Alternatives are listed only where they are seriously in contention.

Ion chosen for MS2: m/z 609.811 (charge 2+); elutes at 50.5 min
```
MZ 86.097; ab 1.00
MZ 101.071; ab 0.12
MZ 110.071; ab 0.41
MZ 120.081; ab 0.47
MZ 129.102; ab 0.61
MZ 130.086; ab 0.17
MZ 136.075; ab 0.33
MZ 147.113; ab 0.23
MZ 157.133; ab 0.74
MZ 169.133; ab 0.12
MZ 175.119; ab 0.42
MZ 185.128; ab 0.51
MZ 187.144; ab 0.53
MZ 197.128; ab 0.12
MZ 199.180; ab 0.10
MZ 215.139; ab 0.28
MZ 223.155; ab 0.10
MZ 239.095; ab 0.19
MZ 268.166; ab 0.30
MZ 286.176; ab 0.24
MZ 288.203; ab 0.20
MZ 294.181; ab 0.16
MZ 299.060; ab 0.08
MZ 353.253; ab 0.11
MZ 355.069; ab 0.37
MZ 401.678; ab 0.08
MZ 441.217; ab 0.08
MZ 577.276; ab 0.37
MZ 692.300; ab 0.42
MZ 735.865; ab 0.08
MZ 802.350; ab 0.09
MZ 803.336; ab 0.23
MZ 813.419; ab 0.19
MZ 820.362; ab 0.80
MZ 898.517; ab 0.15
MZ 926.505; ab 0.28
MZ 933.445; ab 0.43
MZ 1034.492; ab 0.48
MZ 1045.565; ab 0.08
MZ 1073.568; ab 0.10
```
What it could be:
#1 ALTLQDC[Carbamidomethyl]EIR (prob. 99%)
PTMs: carbamidomethylation on C7
Elemental formula: C50H87N15O18S
Intensity explained: 62%
From protein: Uncharacterized protein (DPMN_025763, A0A9D4LS31)
Residues: 105-114
Organism: Dreissena polymorpha
Precursor neutral mass: 1217.607 Da
Order not fixed by the main ion series: A1-L2, C7-E8
Peak assignments:
```
MZ 86.097; ab 1.00; assignment immonium L/I
MZ 101.071; ab 0.12; assignment immonium Q
MZ 110.071; ab 0.41; assignment ?
MZ 120.081; ab 0.47; assignment ?
MZ 129.102; ab 0.61; assignment ?
MZ 130.086; ab 0.17; assignment ?
MZ 136.075; ab 0.33; assignment ?
MZ 147.113; ab 0.23; assignment ?
MZ 157.133; ab 0.74; assignment a2
MZ 169.133; ab 0.12; assignment ?
MZ 175.119; ab 0.42; assignment y1
MZ 185.128; ab 0.51; assignment b2
MZ 187.144; ab 0.53; assignment internal-LT-CO
MZ 197.128; ab 0.12; assignment internal-LT-H2O
MZ 199.180; ab 0.10; assignment ?
MZ 215.139; ab 0.28; assignment internal-LT
MZ 223.155; ab 0.10; assignment ?
MZ 239.095; ab 0.19; assignment ?
MZ 268.166; ab 0.30; assignment b3-H2O
MZ 286.176; ab 0.24; assignment b3
MZ 288.203; ab 0.20; assignment y2
MZ 294.181; ab 0.16; assignment ?
MZ 299.060; ab 0.08; assignment ?
MZ 353.253; ab 0.11; assignment ?
MZ 355.069; ab 0.37; assignment ?
MZ 401.678; ab 0.08; assignment y6-H2O^2
MZ 441.217; ab 0.08; assignment ?
MZ 577.276; ab 0.37; assignment y4
MZ 692.300; ab 0.42; assignment y5
MZ 735.865; ab 0.08; assignment ?
MZ 802.350; ab 0.09; assignment y6-H2O
MZ 803.336; ab 0.23; assignment y6-NH3
MZ 813.419; ab 0.19; assignment ?
MZ 820.362; ab 0.80; assignment y6
MZ 898.517; ab 0.15; assignment ?
MZ 926.505; ab 0.28; assignment ?
MZ 933.445; ab 0.43; assignment y7
MZ 1034.492; ab 0.48; assignment y8
MZ 1045.565; ab 0.08; assignment ?
MZ 1073.568; ab 0.10; assignment ?
```

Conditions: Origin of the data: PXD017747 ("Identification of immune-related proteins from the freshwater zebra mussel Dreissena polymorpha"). Species sampled: Dreissena polymorpha. Digestion enzyme: trypsin. Acquisition instrument: Q Exactive HF.